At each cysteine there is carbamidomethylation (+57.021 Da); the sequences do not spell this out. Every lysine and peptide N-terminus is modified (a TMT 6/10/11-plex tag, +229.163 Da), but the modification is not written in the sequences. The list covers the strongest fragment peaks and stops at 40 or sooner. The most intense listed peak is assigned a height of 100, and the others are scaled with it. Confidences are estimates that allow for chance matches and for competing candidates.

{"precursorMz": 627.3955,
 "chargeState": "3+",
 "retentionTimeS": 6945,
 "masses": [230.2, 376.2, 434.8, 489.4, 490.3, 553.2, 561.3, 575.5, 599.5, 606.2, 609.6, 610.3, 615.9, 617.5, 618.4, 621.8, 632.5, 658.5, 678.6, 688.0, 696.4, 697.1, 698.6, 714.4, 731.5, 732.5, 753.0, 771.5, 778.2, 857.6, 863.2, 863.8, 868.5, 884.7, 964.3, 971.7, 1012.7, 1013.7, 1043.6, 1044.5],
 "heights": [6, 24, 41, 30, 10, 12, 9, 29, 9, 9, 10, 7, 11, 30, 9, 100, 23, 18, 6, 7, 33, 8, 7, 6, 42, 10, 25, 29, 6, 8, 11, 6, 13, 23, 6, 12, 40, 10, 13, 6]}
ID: LTTLLLQHNQIK
Conf.: 99%
Modifications: only the fixed ones | Formula: C80[13C]8H152N20[15N]2O22 | Precursor error: -0.7 ppm | Backbone bonds with an ion: 8 of 11 | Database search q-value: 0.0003 | Protein match: Leucine-rich repeat-containing protein 17 (LRRC17, Q8N6Y2) | Location: 131-142 | Precursor neutral mass: 1879.165 Da
Labelled peaks: 376.2 -> y1; 434.8 -> y5^2; 489.4 -> y2; 490.3 -> y2 M+1; 575.5 -> b8^2; 599.5 -> y3-H2O; 617.5 -> y3; 618.4 -> y3 M+1; 621.8 -> precursor-H2O^3; 632.5 -> b9^2; 658.5 -> b4; 696.4 -> b10^2; 714.4 -> y4-NH3; 731.5 -> y4; 732.5 -> y4 M+1; 753.0 -> b11^2; 771.5 -> b5; 868.5 -> y5; 884.7 -> b6; 1012.7 -> b7; 1013.7 -> b7 M+1

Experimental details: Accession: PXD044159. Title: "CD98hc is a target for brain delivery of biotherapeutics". The sample analysed here came from Homo sapiens. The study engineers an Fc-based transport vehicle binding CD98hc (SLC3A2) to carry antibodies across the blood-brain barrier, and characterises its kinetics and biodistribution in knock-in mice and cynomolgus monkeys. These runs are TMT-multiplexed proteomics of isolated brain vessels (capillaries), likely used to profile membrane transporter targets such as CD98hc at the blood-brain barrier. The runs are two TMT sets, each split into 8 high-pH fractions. Proteins were digested with trypsin. Note that the data were acquired on Orbitrap Fusion with CID fragmentation. Fragments were measured at unit resolution, so match them within 0.5 m/z.